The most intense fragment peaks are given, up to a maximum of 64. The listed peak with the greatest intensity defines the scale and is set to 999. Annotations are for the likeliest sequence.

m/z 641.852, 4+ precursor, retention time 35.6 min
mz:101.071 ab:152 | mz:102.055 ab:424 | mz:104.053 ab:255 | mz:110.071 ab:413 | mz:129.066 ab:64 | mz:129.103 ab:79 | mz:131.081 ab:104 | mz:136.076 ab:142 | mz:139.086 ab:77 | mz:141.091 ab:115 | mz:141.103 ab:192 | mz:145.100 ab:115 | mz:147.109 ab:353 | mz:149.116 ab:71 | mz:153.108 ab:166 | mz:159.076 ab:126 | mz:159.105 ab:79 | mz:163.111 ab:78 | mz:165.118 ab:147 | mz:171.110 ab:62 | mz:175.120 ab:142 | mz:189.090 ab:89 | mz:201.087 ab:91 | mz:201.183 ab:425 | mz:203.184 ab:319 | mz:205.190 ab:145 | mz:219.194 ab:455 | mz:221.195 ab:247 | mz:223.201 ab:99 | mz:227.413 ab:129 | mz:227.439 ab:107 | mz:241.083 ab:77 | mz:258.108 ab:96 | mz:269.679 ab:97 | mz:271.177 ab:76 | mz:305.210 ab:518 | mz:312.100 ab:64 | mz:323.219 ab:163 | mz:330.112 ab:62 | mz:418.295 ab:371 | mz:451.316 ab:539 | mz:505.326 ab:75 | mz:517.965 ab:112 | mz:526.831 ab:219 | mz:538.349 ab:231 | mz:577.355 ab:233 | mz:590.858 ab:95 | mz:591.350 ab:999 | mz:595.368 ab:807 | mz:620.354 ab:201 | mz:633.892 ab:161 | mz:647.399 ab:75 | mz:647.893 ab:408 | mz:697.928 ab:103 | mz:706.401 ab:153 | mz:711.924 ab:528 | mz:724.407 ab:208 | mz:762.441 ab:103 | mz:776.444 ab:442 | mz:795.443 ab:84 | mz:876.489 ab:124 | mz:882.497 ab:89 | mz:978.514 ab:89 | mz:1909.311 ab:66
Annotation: 101.07 [immonium Q], 102.06 [immonium E], 104.05 [immonium M], 131.08 [SA-CO internal], 159.08 [SA internal], 201.09 [AE internal], 258.11 [QE internal], 269.68 [y2^2], 305.21 [cleaved tag], 418.30 [b1], 451.32 [y1], 505.33 [b2], 526.83 [b4^2], 538.35 [y2], 577.36 [y3-H2O], 591.35 [b5^2], 595.37 [y3], 620.35 [b3], 647.89 [b6^2], 706.40 [y4-H2O], 711.92 [b7^2], 724.41 [y4], 776.44 [b8^2], 795.44 [y5]
Match: [iTRAQ8plex]-ISDK[iTRAQ8plex]ELQEMSAEGSK[iTRAQ8plex] (very high)
Formula: C88[13C]21H186N27[15N]3O37S; Calculated monoisotopic mass: 2563.3931 Da; Explained intensity: 56%; Backbone bonds with an ion: 13 of 14; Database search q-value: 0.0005; Protein's organism: Capra hircus; Measured neutral mass: 2563.379 Da; Termini: one end was not made by the enzyme; Residues whose order the peaks leave open: M9-S10

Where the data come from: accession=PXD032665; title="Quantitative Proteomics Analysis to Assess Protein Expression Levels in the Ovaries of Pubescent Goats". The specimen is from Capra hircus. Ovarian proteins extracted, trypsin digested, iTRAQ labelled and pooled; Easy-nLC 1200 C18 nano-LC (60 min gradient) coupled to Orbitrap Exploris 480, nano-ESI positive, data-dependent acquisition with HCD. Conditions of this sample: strain: Anhui white goat; material: ovary; itraq mix: prepubertal and pubertal ovaries. Cleaved with trypsin.